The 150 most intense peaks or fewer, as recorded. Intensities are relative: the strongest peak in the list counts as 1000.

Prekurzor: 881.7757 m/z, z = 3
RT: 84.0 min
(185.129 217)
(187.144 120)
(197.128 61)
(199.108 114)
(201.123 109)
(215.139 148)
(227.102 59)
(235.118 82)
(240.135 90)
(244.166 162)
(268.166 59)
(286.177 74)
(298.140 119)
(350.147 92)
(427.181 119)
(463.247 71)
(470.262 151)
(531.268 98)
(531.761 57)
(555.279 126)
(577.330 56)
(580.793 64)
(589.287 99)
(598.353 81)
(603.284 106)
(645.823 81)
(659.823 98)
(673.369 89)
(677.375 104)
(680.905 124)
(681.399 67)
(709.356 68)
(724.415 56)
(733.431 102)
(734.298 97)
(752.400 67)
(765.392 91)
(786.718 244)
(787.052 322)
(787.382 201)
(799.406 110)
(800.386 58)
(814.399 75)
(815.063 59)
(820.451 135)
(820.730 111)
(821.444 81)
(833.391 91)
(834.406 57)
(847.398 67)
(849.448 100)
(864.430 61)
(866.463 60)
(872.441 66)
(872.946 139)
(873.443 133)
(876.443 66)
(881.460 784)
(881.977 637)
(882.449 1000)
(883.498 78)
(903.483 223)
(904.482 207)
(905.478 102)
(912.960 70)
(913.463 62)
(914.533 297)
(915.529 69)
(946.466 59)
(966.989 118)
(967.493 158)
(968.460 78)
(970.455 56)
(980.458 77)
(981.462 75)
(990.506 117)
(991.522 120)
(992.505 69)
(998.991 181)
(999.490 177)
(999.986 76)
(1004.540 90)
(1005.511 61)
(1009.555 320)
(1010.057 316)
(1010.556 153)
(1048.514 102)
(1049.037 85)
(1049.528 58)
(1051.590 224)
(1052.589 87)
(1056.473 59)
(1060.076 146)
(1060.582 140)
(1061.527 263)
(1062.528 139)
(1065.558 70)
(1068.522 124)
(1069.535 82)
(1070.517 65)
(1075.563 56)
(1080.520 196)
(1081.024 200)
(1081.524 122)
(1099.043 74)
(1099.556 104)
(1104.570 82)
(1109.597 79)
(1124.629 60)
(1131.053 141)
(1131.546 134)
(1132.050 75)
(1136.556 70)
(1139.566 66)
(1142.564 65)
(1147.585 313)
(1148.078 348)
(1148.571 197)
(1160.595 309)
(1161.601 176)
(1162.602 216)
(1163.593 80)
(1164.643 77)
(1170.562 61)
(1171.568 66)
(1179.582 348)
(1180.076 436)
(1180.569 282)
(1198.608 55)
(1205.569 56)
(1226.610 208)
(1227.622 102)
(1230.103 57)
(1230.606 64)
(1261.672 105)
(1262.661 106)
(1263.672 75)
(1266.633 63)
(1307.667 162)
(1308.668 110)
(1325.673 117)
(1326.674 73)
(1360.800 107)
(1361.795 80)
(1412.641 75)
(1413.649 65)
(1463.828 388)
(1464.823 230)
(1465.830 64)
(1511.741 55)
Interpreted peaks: nothing assigned
Candidate peptides: unassigned

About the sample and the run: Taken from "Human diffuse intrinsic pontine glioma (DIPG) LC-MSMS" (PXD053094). The sample is from Homo sapiens. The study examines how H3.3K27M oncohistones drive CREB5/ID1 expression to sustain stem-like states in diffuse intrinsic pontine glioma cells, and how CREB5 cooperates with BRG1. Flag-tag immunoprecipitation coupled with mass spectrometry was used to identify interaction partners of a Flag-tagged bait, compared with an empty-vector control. Experimental condition: material: anti-Flag immunoprecipitate from whole-cell lysate; extract: Flag affinity pull-down, SDS-PAGE gel bands. The sample was digested using trypsin. These are HCD spectra acquired on Q Exactive HF.